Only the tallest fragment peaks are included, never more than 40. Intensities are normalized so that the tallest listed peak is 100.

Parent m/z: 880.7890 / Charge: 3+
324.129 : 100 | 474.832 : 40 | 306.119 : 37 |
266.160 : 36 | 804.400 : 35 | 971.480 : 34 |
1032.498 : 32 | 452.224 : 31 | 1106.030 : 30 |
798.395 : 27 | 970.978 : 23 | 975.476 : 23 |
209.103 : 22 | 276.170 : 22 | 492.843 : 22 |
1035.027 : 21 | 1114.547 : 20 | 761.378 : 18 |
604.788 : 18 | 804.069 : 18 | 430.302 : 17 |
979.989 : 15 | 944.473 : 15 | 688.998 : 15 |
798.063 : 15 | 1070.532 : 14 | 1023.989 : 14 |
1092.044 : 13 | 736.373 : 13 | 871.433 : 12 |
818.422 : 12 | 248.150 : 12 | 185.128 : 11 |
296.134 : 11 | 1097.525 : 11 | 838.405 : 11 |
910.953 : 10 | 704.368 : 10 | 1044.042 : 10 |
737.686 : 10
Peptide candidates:
- DAHKSEVAHRFKDLGEENFKALV: probable
Formula: C117H182N34O36; Calculated mass: 2639.3456 Da; Precursor mass error: -0.2 ppm; Cleavages seen: 7 of 22; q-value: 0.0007; Species: Homo sapiens; Precursor neutral mass: 2639.345 Da; Order taken from the database: D1-H3, S5-A8, H9-D13, L14-E16, E17-N18, K20-V23
Fragment annotation: internal AL 185.128 | internal AH 209.103 | internal HK 266.160 | internal FK 276.170 | a3 296.134 | b3-H2O 306.119 | b3 324.129 | y4 430.302 | b4 452.224 | b13++ 761.378 | b8 838.405 | b16++ 910.953 | b18-NH3++ 1023.989 | b18++ 1032.498 | b19-NH3++ 1097.525 | b19++ 1106.030 | b10-NH3 1114.547

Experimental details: The sample originates from Homo sapiens. Sample conditions: material: urine; method: CE-MS/MS, Orbitrap Velos, positive mode, HCD. Which protease was used? None; the peptides were measured undigested.